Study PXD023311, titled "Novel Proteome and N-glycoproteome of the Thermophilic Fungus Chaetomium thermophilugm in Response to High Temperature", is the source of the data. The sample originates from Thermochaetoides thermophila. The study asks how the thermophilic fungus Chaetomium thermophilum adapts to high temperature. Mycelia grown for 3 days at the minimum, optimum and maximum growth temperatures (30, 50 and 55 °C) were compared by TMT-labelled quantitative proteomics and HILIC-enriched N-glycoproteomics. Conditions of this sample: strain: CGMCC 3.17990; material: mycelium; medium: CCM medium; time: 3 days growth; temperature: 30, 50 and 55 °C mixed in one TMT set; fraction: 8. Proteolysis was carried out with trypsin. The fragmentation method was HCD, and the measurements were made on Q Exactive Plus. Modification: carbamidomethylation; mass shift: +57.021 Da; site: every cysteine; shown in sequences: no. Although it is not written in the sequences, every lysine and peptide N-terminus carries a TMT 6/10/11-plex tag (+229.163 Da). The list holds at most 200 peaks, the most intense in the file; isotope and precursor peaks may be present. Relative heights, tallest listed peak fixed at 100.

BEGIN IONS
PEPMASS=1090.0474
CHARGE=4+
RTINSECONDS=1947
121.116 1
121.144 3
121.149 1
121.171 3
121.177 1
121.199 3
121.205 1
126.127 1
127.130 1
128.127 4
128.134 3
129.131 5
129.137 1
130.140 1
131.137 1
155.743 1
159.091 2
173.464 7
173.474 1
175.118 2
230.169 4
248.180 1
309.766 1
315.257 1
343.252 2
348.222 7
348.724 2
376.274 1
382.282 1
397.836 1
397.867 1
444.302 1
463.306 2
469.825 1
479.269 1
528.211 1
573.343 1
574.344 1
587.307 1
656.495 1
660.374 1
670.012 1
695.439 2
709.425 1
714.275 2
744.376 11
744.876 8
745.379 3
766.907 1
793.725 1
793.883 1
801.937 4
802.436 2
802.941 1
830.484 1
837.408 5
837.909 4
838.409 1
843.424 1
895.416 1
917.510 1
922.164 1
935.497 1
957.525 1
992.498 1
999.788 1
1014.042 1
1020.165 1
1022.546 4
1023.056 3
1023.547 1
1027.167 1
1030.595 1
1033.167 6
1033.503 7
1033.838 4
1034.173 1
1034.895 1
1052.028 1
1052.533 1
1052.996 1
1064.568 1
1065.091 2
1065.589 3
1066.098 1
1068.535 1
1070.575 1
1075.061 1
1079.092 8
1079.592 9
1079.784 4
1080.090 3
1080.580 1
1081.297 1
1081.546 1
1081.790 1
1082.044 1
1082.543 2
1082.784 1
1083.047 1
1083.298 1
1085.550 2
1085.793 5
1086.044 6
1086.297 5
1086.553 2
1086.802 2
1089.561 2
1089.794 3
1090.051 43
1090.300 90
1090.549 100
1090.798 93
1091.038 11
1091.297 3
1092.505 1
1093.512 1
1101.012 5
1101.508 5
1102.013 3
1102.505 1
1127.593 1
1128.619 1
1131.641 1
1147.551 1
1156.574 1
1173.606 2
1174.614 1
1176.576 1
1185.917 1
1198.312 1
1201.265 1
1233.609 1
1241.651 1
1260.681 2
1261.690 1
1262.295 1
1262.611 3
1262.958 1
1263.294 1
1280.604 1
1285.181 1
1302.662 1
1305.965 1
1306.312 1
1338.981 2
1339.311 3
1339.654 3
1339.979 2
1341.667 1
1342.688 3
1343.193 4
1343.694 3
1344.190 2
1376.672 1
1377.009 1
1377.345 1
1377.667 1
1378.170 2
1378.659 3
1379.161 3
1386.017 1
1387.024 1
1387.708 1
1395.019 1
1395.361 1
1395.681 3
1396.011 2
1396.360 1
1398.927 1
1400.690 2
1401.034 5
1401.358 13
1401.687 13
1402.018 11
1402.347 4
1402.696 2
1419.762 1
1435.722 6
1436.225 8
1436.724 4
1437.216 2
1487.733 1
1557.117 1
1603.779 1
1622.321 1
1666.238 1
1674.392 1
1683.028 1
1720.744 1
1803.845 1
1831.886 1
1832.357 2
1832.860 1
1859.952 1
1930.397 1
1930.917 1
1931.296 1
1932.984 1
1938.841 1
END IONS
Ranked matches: {"LTESGLSITEWRPVTGSLPPMSDADWQSEFDKYR": "near certain"}
PTMs: only the fixed ones
Molecular formula: C189[13C]8H300N46[15N]2O61S
Monoisotopic mass: 4356.1778 Da
Intensity explained: 75%
Species: Chaetomium thermophilum
Residues the ladder does not order: G5-L6, W11-R12, P13-S17, P19-M21, A24-D25, W26-Q27, S28-E29, F30-D31, K32-Y33
Explained peaks:
  126.127 tag reporter
  127.130 tag reporter
  128.127 tag reporter
  128.134 tag reporter
  129.131 tag reporter
  129.137 tag reporter
  130.140 tag reporter
  131.137 tag reporter
  159.091 imm(W)
  175.118 y1
  230.169 cleaved tag
  315.257 a1
  343.252 b1
  348.222 y3^2+
  348.724 y3^2+ isotope
  444.302 b2
  479.269 y5^2+
  528.211 PPMSD internal
  573.343 b3
  574.344 b3 isotope
  587.307 y7^2+
  660.374 b4
  695.439 y3
  744.376 y9^2+
  744.876 y9^2+ isotope
  745.379 y9^2+ 2nd isotope
  801.937 b12^2+
  802.436 b12^2+ isotope
  802.941 b12^2+ 2nd isotope
  830.484 b6
  837.408 y11^2+
  837.909 y11^2+ isotope
  838.409 y11^2+ 2nd isotope
  917.510 b7
  957.525 y5
  1014.042 b17-NH3^2+
  1022.546 b17^2+
  1023.056 b17^2+ isotope
  1030.595 b8
  1033.167 y24^3+
  1033.503 y24^3+ isotope
  1033.838 y24^3+ 2nd isotope
  1034.173 y24^3+ 3rd isotope
  1070.575 b18-NH3^2+
  1079.092 b18^2+
  1079.592 b18^2+ isotope
  1080.090 b18^2+ 2nd isotope
  1085.550 precursor-H2O^4+
  1085.793 precursor-NH3^4+
  1086.044 precursor-NH3^4+ isotope
  1086.297 precursor-NH3^4+ 2nd isotope
  1086.553 precursor-NH3^4+ 3rd isotope
  1090.051 precursor^4+
  1090.300 precursor^4+ isotope
  1090.549 precursor^4+ 2nd isotope
  1090.798 precursor^4+ 3rd isotope
  1092.505 y16-NH3^2+
  1101.012 y16^2+
  1101.508 y16^2+ isotope
  1102.013 y16^2+ 2nd isotope
  1131.641 b9
  1147.551 y27^3+
  1156.574 y7-NH3
  1173.606 y7
  1174.614 y7 isotope
  1176.576 y28^3+
  1241.651 b21^2+
  1260.681 b10
  1261.690 b10 isotope
  1262.295 y31^3+
  1285.181 b22^2+
  1338.981 y33^3+
  1339.311 y33^3+ isotope
  1339.654 y33^3+ 2nd isotope
  1339.979 y33^3+ 3rd isotope
  1342.688 b23^2+
  1343.193 b23^2+ isotope
  1343.694 b23^2+ 2nd isotope
  1344.190 b23^2+ 3rd isotope
  1378.170 y22^2+
  1395.019 b33^3+
  1395.361 b33^3+ isotope
  1435.722 b25^2+
  1436.225 b25^2+ isotope
  1436.724 b25^2+ 2nd isotope
  1437.216 b25^2+ 3rd isotope
  1487.733 y9
  1831.886 b31^2+